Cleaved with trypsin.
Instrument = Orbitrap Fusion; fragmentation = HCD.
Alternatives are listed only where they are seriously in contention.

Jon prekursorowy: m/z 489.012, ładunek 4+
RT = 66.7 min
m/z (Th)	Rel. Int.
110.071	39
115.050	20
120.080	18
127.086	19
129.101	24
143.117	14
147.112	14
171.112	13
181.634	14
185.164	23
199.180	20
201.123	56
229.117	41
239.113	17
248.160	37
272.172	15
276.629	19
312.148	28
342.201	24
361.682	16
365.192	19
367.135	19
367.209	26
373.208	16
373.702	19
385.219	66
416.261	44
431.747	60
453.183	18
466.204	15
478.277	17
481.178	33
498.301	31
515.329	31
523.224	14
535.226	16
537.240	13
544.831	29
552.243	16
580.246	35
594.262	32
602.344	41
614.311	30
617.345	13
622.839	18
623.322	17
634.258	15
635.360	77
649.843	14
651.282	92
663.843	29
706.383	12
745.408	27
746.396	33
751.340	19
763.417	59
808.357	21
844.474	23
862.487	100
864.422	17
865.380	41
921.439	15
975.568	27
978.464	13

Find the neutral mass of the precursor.
That works out to 1952.019 Da: (m/z − 1.00728) × 4.

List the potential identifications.
- GGDNHVAVDLIVQHIHTK - confident, 99%

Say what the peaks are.
110.07	immonium H
115.05	b2
129.10	y1-H2O
143.12	VA-CO internal
147.11	y1
171.11	VA internal
201.12	DL-CO internal
229.12	DL internal
239.11	HT internal
248.16	y2
342.20	DLI internal
365.19	VQH internal
367.14	DNH internal
367.21	y3-H2O
373.21	y6-H2O^2
373.70	y6-NH3^2
385.22	y3
431.75	y7^2
453.18	a5
466.20	DNHV internal
478.28	IVQH internal
481.18	b5
498.30	y4
544.83	y9^2
580.25	b6
602.34	y10^2
617.35	y5-H2O
634.26	b7-NH3
635.36	y5
651.28	b7
745.41	y6-H2O
746.40	y6-NH3
763.42	y6
844.47	y7-H2O
862.49	y7
865.38	b9
975.57	y8
978.46	b10

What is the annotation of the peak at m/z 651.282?
The signal at m/z 651.282 corresponds to b7, namely the first 7 residues (GGDNHVA), charge 1+.